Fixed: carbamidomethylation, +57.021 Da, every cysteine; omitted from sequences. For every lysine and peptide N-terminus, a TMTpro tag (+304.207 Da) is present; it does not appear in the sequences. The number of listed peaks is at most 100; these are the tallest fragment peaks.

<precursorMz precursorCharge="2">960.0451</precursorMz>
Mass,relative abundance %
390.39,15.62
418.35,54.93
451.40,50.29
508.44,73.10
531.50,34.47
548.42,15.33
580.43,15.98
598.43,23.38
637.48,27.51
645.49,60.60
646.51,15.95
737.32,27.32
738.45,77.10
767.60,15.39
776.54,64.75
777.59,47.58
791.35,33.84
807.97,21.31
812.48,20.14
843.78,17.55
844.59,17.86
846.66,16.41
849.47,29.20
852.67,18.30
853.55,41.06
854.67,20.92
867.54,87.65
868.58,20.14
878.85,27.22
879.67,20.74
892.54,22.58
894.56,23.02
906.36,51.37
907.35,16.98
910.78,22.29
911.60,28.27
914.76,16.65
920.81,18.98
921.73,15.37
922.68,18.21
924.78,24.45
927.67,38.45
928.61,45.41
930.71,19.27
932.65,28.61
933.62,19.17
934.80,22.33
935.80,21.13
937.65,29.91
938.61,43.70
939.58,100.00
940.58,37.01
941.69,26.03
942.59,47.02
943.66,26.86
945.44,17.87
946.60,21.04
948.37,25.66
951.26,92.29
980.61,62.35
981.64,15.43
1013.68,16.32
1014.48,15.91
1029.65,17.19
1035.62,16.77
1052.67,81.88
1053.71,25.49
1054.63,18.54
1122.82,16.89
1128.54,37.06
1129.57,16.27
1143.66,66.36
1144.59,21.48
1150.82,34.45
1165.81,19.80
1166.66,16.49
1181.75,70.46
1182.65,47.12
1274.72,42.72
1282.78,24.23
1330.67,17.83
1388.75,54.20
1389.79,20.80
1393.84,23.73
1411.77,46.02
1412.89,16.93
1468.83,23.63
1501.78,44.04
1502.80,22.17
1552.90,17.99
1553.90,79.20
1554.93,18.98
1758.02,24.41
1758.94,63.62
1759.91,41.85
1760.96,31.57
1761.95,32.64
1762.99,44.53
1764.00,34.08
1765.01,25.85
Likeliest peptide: LLNMYIETEGK
Estimated probability: 99%
PTMs: only the fixed ones | Formula: C74[13C]14H145N15[15N]4O25S | Monoisotopic mass: 1918.0731 Da | Error: +1.3 ppm | Backbone bonds with an ion: 10 of 10 | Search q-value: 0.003 | From protein: Heat shock protein 105 kDa (Hsph1, Q66HA8) | Residues: 611-621 | Organism: Rattus norvegicus | Neutral mass: 1918.076 Da | Termini: one end was not made by the enzyme | Residues whose order the peaks leave open: none
Interpreted peaks:
* 390.39 = a1
* 418.35 = b1
* 451.40 = y1
* 508.44 = y2
* 531.50 = b2
* 637.48 = y3
* 645.49 = b3
* 646.51 = b3 13C
* 738.45 = y4
* 776.54 = b4
* 849.47 = y5-H2O
* 867.54 = y5
* 868.58 = y5 13C
* 911.60 = a5
* 939.58 = b5
* 940.58 = b5 13C
* 951.26 = p-H2O(2+)
* 980.61 = y6
* 981.64 = y6 13C
* 1035.62 = b6-NH3
* 1052.67 = b6
* 1053.71 = b6 13C
* 1143.66 = y7
* 1144.59 = y7 13C
* 1181.75 = b7
* 1182.65 = b7 13C
* 1274.72 = y8
* 1282.78 = b8
* 1388.75 = y9
* 1389.79 = y9 13C
* 1393.84 = b9-H2O
* 1411.77 = b9
* 1412.89 = b9 13C
* 1468.83 = b10
* 1501.78 = y10
* 1502.80 = y10 13C

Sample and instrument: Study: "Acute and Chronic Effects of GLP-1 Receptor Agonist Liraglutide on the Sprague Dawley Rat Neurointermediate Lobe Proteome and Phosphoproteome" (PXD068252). The origin of the sample is Rattus norvegicus. Recorded for this sample: material: neurointermediate lobe of pituitary; strain: Sprague Dawley; fraction: 12. The digest was prepared with trypsin. Note that the data were acquired on Orbitrap Fusion Lumos with CID fragmentation. Expect fragment mass errors of up to 0.5 m/z.